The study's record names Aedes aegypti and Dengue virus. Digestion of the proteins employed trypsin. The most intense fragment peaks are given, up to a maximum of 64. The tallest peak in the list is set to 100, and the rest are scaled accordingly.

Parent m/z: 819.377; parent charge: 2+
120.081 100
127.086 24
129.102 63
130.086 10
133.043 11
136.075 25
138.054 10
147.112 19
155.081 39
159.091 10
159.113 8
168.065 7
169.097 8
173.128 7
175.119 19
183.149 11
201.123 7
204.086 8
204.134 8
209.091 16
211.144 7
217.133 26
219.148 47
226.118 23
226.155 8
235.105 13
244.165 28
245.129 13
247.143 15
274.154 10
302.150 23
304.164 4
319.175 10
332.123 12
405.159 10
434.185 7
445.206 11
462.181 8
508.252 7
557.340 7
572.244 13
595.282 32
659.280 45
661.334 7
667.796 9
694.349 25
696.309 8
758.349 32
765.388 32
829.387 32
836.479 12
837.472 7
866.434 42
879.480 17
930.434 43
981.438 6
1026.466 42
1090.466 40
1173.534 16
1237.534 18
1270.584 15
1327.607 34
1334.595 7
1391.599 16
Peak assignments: 175.119: y1 +R; 572.244: y4 +SYM(ox); 659.280: y5 +S; 758.349: y6 +V; 829.387: y7 +A; 930.434: y8 +T; 1090.466: y9 +C(cam); 1237.534: y10 +F; 1334.595: y11 +P; 667.796: y11(2+); 1391.599: y12 +G; 696.309: y12(2+); 247.143: b2 +FV; 304.164: b3 +G; 508.252: y4-CH4SO; 595.282: y5-CH4SO; 694.349: y6-CH4SO; 765.388: y7-CH4SO; 866.434: y8-CH4SO; 1026.466: y9-CH4SO; 1173.534: y10-CH4SO; 1270.584: y11-CH4SO; 1327.607: y12-CH4SO; 219.148: a2; 302.150: internal-GPF; 405.159: internal-PFC(cam); 462.181: internal-GPFC(cam); 120.081: imm(F); 133.043: imm(C(cam)); 136.075: imm(Y)
Candidates, best first:
1) FVGPFC(cam)TAVSSYM(ox)R | near certain
Mods: carbamidomethylation on C6 and oxidation on M13
Chemical formula: C73H108N18O21S2
Monoisotopic mass: 1636.7378 Da
Cleavages seen: 10 of 13
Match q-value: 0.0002
Residues whose order the peaks leave open: F1-V2, S11-M13